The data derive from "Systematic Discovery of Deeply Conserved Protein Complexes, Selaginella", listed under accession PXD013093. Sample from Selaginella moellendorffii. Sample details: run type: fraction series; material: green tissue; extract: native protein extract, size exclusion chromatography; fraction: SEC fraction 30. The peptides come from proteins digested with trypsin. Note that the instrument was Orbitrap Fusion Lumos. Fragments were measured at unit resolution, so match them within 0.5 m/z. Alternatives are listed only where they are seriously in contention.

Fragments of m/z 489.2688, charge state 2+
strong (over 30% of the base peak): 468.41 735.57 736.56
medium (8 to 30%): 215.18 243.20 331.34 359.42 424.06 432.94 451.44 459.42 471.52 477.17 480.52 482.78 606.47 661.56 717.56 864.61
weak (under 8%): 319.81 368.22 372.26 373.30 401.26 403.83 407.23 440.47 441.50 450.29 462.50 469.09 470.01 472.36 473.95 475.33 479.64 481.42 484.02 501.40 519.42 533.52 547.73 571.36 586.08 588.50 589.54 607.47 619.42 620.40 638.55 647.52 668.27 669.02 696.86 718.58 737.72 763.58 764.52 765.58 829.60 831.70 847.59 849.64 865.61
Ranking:
1. LEEFKPSK [99%]
Modified residues: none; Chemical formula: C45H72N10O14; Calculated mass: 976.5229 Da; Precursor error: +0.1 ppm; Explained intensity: 56%; Cleavages seen: 5 of 7; Protein: Cysteine proteinase inhibitor (SELMODRAFT_418098, D8S4N5); Location: 88-95; Taxon: Selaginella moellendorffii; Order not fixed by the main ion series: P6-K8
Explained peaks: 215.18 = a2 | 243.20 = b2 | 331.34 = y3 | 359.42 = y6-H2O++ | 372.26 = b3 | 424.06 = y7-H2O++ | 432.94 = y7++ | 459.42 = y4 | 480.52 = precursor-H2O++ | 501.40 = b4-H2O | 519.42 = b4 | 588.50 = y5-H2O | 606.47 = y5 | 607.47 = y5 M+1 | 619.42 = a5 | 647.52 = b5 | 717.56 = y6-H2O | 735.57 = y6 | 736.56 = y6 M+1 | 847.59 = y7-NH3 | 864.61 = y7 | 865.61 = y7 M+1